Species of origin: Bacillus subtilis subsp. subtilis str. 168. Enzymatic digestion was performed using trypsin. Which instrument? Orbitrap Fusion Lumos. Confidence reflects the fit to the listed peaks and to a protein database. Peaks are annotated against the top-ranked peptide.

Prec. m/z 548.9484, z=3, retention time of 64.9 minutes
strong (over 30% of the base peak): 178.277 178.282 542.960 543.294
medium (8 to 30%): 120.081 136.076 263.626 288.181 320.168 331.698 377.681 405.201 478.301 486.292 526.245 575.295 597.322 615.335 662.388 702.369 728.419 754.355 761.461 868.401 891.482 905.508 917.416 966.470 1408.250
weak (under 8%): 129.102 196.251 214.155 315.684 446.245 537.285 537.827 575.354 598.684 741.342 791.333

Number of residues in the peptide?
Peptide length = 13 residues.

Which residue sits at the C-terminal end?
The residue is lysine (K).

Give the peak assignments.
486.29 -> y4; 615.34 -> y5; 728.42 -> y6; 891.48 -> y7; 446.25 -> y7(2+); 526.25 -> b4; 263.63 -> b4(2+); 320.17 -> b5(2+); 754.36 -> b6; 377.68 -> b6(2+); 917.42 -> b7; 129.10 -> y1-H2O; 597.32 -> y5-H2O; 136.08 -> Imm-Y

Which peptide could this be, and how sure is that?
HQLM(+15.99)LDYLEPLEK, probability 98%

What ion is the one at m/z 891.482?
The peak at m/z 891.482 belongs to y7, i.e. the last 7 residues (YLEPLEK), charge 1+.

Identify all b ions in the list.
b4, b5, b6 and b7.

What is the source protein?
Regulatory protein RapC (rapC, P94415), residues 61 to 73.